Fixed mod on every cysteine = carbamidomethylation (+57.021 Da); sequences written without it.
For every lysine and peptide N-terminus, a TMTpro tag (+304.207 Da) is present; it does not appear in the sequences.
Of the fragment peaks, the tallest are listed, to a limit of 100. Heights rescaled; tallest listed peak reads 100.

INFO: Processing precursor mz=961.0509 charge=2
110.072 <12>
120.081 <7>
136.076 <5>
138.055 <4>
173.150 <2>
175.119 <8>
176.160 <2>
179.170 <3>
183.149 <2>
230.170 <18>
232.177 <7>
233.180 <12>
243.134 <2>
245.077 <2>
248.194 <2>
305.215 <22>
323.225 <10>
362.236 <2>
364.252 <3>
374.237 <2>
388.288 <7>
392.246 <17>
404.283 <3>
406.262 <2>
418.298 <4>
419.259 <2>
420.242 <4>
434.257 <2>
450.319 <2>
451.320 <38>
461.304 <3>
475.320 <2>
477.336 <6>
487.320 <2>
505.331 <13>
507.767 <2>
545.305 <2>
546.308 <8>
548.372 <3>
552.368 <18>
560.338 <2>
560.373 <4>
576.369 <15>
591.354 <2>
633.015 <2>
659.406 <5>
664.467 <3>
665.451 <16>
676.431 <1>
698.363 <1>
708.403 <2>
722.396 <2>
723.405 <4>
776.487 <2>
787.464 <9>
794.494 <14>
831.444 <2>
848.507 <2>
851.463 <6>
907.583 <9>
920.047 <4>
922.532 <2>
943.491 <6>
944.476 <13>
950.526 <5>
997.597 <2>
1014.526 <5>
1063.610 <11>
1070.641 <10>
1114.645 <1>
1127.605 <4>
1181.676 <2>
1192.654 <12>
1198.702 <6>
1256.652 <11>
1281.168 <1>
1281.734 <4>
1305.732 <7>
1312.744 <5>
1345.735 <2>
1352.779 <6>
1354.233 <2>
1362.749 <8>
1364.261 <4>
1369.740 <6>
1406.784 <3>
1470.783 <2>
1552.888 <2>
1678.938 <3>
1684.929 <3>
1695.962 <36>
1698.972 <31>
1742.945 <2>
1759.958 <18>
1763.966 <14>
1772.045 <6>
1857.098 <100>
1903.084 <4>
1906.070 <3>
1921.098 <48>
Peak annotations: {"136.08": "imm(Y)", "305.22": "tag ion", "364.25": "a1", "392.25": "b1", "451.32": "y1", "477.34": "a2", "487.32": "b2-H2O", "505.33": "b2", "548.37": "a3", "552.37": "y2", "576.37": "b3", "659.41": "b4-CH4SO", "665.45": "y3", "723.41": "b4", "776.49": "y4-H2O", "787.46": "b5-CH4SO", "794.49": "y4", "851.46": "b5", "907.58": "y5", "950.53": "b6-CH4SO", "1014.53": "b6", "1063.61": "b7-CH4SO", "1070.64": "y6", "1127.61": "b7", "1181.68": "y7-NH3", "1192.65": "b8-CH4SO", "1198.70": "y7", "1256.65": "b8", "1281.73": "y8-CH4SO", "1305.73": "b9-CH4SO", "1345.74": "y8", "1352.78": "y9-CH4SO", "1369.74": "b9", "1406.78": "b10-CH4SO", "1470.78": "b10", "1921.10": "parent"}
Interpretation: SIAM(+15.99)QYLELTK (prob. 0.99)
Formula: C74[13C]14H147N15[15N]4O25S | Theoretical neutral mass: 1920.0887 Da | Error: -0.8 ppm | Intensity explained: 45% | Organism: Python bivittatus | Neutral mass: 1920.087 Da | Stretches of unproven order: none

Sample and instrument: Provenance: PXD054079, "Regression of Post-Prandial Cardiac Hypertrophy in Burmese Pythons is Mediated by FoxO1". Organism(s): Python bivittatus. The sample: material: heart ventricle tissue; mixed: pooled feeding timepoints (TMT multiplex). Proteins were proteolysed with trypsin. The spectra were recorded on Q Exactive HF-X. Charge deconvolution was applied to those fragments whose charge was readable.